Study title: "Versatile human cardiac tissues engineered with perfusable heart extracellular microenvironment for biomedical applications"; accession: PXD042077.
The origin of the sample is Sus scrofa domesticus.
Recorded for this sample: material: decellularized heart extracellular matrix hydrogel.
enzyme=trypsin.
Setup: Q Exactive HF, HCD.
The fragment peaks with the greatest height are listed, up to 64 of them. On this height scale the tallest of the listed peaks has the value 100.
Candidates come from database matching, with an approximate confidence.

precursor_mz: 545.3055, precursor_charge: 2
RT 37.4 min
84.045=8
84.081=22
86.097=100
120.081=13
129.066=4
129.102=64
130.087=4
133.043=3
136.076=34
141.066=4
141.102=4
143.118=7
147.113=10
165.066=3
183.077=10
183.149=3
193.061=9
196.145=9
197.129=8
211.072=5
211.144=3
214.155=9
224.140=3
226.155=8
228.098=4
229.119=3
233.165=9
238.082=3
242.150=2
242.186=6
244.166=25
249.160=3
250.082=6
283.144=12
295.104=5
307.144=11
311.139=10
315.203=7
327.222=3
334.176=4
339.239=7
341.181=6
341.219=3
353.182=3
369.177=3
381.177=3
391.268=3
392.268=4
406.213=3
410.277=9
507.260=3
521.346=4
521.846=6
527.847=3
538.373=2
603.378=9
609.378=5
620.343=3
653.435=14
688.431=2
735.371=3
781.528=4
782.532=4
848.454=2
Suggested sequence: QILDLTVC[+57.0215]K (high)
Elemental formula: C47H84N12O15S
Precursor error: +5.9 ppm
Explained intensity: 44%
Cleavages seen: 7 of 8
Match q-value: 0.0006
Residues the ladder does not order: Q1-I2
Peak assignments:
84.045=8 [immonium Q-NH3]
84.081=22 [immonium K-NH3]
86.097=100 [immonium L/I]
120.081=13 [unknown]
129.066=4 [unknown]
129.102=64 [y1-H2O]
130.087=4 [y1-NH3]
133.043=3 [immonium C(cam)]
136.076=34 [unknown]
141.066=4 [unknown]
141.102=4 [unknown]
143.118=7 [unknown]
147.113=10 [y1]
165.066=3 [unknown]
183.077=10 [unknown]
183.149=3 [unknown]
193.061=9 [unknown]
196.145=9 [unknown]
197.129=8 [unknown]
211.072=5 [unknown]
211.144=3 [unknown]
214.155=9 [a2]
224.140=3 [b2-H2O]
226.155=8 [unknown]
228.098=4 [unknown]
229.119=3 [unknown]
233.165=9 [unknown]
238.082=3 [unknown]
242.150=2 [b2]
242.186=6 [unknown]
244.166=25 [unknown]
249.160=3 [unknown]
250.082=6 [unknown]
283.144=12 [unknown]
295.104=5 [unknown]
307.144=11 [y2]
311.139=10 [unknown]
315.203=7 [unknown]
327.222=3 [unknown]
334.176=4 [unknown]
339.239=7 [unknown]
341.181=6 [unknown]
341.219=3 [unknown]
353.182=3 [unknown]
369.177=3 [unknown]
381.177=3 [unknown]
391.268=3 [unknown]
392.268=4 [unknown]
406.213=3 [y3]
410.277=9 [unknown]
507.260=3 [y4]
521.346=4 [unknown]
521.846=6 [unknown]
527.847=3 [unknown]
538.373=2 [unknown]
603.378=9 [unknown]
609.378=5 [unknown]
620.343=3 [y5]
653.435=14 [unknown]
688.431=2 [unknown]
735.371=3 [y6]
781.528=4 [unknown]
782.532=4 [unknown]
848.454=2 [y7]